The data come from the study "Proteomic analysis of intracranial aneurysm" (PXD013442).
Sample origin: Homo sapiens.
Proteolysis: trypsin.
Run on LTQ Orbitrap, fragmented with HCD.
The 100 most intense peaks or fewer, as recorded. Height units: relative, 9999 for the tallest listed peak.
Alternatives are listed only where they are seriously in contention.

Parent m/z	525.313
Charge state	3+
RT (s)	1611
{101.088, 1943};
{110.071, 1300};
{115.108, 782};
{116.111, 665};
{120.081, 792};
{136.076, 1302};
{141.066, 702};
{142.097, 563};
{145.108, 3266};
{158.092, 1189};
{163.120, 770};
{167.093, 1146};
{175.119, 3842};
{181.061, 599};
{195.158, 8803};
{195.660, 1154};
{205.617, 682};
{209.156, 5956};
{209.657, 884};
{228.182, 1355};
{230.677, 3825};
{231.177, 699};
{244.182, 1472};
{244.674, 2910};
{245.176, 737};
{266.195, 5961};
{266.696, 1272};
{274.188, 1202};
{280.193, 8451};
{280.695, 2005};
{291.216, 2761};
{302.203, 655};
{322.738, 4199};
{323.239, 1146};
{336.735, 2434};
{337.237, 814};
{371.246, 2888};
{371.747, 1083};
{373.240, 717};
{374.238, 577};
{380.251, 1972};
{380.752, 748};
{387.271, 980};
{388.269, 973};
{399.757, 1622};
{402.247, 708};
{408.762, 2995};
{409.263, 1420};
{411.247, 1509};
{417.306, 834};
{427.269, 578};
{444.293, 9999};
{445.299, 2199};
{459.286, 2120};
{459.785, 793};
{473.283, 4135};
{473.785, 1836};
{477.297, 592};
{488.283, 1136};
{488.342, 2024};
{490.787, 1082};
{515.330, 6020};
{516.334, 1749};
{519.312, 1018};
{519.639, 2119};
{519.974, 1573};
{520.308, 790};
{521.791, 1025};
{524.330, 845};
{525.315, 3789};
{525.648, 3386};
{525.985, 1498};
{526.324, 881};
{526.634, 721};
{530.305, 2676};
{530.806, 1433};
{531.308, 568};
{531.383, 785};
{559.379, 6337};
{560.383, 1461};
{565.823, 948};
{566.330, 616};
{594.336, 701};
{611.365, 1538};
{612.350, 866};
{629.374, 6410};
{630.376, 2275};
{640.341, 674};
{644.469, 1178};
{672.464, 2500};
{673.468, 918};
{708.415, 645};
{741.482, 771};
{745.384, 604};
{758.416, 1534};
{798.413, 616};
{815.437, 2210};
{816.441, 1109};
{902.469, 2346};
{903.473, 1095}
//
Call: [+144.1021]-K[+144.1021]AAISGENAGLVR [0.99]
Mods: an iTRAQ 4-plex tag on the N-terminus and an iTRAQ 4-plex tag on K1
Formula: C62[13C]6H120N20[15N]2O20
Share of listed intensity explained: 70%
Cleavages seen: 12 of 12
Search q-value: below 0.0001
Source protein: Inter-alpha-trypsin inhibitor heavy chain H1 (ITIH1, P19827)
Protein's organism: Homo sapiens
Stretches of unproven order: none
Peak identities: 115.108 [tag reporter], 116.111 [tag reporter], 145.108 [whole tag], 158.092 [y1-17], 175.119 [y1], 209.156 [b1(2+)], 209.657 [b1(2+)+i], 244.674 [b2(2+)], 245.176 [b2(2+)+i], 274.188 [y2], 280.193 [b3(2+)], 280.695 [b3(2+)+i], 336.735 [b4(2+)], 337.237 [b4(2+)+i], 371.246 [b5-18(2+)], 371.747 [b5-18(2+)+i], 380.251 [b5(2+)], 380.752 [b5(2+)+i], 387.271 [y3], 399.757 [b6-18(2+)], 408.762 [b6(2+)], 409.263 [b6(2+)+i], 417.306 [b1], 427.269 [y4-17], 444.293 [y4], 445.299 [y4+i], 473.283 [b7(2+)], 473.785 [b7(2+)+i], 488.342 [b2], 515.330 [y5], 516.334 [y5+i], 519.312 [p-18(3+)], 519.639 [p-17(3+)], 519.974 [p-17(3+)+i], 520.308 [p-17(3+)+2i], 521.791 [b8-17(2+)], 525.315 [p(3+)], 525.648 [p(3+)+i], 525.985 [p(3+)+2i], 526.324 [p(3+)+3i], 530.305 [b8(2+)], 530.806 [b8(2+)+i], 531.308 [b8(2+)+2i], 531.383 [a3], 559.379 [b3], 560.383 [b3+i], 565.823 [b9(2+)], 566.330 [b9(2+)+i], 594.336 [b10(2+)], 612.350 [y6-17], 629.374 [y6], 630.376 [y6+i], 644.469 [a4], 672.464 [b4], 673.468 [b4+i], 741.482 [b5-18], 758.416 [y7], 798.413 [y8-17], 815.437 [y8], 816.441 [y8+i], 902.469 [y9], 903.473 [y9+i]